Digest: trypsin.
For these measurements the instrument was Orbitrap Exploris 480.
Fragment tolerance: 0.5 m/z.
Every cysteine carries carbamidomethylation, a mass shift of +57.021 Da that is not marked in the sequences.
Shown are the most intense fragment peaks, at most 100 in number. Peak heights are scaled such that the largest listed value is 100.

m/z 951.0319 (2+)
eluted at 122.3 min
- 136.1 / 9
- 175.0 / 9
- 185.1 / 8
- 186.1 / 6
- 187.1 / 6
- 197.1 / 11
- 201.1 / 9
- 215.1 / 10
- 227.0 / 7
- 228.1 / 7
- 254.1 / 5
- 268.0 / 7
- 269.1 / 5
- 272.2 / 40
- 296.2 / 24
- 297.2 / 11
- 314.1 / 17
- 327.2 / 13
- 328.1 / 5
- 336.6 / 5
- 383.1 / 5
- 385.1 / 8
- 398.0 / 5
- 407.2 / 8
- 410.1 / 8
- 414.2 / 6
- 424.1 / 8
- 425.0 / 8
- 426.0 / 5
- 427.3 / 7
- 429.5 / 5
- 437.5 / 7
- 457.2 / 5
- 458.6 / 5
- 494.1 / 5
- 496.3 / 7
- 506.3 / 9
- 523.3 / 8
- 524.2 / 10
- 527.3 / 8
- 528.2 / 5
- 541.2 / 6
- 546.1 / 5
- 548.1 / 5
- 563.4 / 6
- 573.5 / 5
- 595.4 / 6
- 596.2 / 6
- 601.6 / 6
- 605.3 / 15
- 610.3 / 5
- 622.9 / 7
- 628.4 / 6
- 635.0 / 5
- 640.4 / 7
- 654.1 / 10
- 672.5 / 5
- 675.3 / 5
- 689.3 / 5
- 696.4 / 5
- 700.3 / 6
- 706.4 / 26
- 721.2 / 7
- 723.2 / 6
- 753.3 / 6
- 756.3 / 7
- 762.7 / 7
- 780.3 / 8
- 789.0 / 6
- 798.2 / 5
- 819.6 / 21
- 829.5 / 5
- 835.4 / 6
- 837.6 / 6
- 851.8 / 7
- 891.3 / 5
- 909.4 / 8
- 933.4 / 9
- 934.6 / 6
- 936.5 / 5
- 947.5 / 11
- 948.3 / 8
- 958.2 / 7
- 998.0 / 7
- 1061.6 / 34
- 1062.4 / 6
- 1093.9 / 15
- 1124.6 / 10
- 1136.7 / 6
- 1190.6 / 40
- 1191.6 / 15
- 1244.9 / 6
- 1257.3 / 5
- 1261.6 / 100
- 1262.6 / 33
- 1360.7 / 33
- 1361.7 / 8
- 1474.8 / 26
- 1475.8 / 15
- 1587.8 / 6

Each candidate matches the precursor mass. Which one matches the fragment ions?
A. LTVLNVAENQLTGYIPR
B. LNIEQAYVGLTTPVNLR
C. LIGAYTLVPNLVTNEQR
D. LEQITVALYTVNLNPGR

A, sequence LTVLNVAENQLTGYIPR.

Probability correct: 0.99
Assignments:
y1 175.0
y2 272.2
y3 385.1
y5 605.3
y6 706.4
y7 819.6
y8 947.5
y9 1061.6
y10 1190.6
y11 1261.6
y12 1360.7
y13 1474.8
y14 1587.8
b2 215.1
b3 314.1
b4 427.3
b5 541.2
b6 640.4
y2-H2O 254.1
y6-NH3 689.3
b2-H2O 197.1
b3-H2O 296.2
b5-H2O 523.3
b5-NH3 524.2
b9-H2O 936.5
imm(Y) 136.1
y9 M+1 1062.4
y10 M+1 1191.6
y11 M+1 1262.6
y12 M+1 1361.7
y13 M+1 1475.8